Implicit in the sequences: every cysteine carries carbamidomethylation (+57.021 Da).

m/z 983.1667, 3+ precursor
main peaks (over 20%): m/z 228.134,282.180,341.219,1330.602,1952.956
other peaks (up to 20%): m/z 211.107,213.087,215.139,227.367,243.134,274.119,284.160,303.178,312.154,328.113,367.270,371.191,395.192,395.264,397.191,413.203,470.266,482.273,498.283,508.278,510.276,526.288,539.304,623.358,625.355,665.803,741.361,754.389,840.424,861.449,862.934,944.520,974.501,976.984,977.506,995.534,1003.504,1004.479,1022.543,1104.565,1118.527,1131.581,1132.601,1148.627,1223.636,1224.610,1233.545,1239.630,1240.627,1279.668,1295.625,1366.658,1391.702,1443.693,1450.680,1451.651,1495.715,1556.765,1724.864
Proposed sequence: VQIEPDVTLPMPALIPDDYVSDVHQR (prob. 99%)
PTMs: none | Calculated mass: 2946.4797 Da | Bonds covered: 15 of 25 | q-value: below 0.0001 | Protein's organism: Myxococcus xanthus | Measured neutral mass: 2946.478 Da
Ions assigned:
  303.178 y(2)
  539.304 y(4)
  741.361 y(6)
  371.191 y(6)^2
  840.424 y(7)
  1003.504 y(8)
  1118.527 y(9)
  1233.545 y(10)
  1330.602 y(11)
  665.803 y(11)^2
  1443.693 y(12)
  1556.765 y(13)
  1724.864 y(15)
  862.934 y(15)^2
  1952.956 y(17)
  976.984 y(17)^2
  1239.630 y(22)^2
  228.134 b(2)
  341.219 b(3)
  470.266 b(4)
  995.534 b(9)
  1223.636 b(11)
  1391.702 b(13)
  1295.625 y(23)-17^2
  211.107 b(2)-17
  977.506 p-17^3
  213.087 int. PD
  215.139 int. TL
  243.134 int. IE
  282.180 int. PAL
  312.154 int. PDV
  328.113 int. PDD
  395.264 int. PALI
  397.191 int. PMPA
  413.203 int. PDVT
  510.276 int. PMPAL
  526.288 int. PDVTL
  623.358 int. PMPALI

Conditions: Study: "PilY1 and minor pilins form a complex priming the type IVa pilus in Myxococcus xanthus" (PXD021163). The sample was taken from Myxococcus xanthus DK 1622. Experimental condition: strain: DK1622 derivative. The proteins underwent trypsin digestion. Mass spectrometer used: Q Exactive.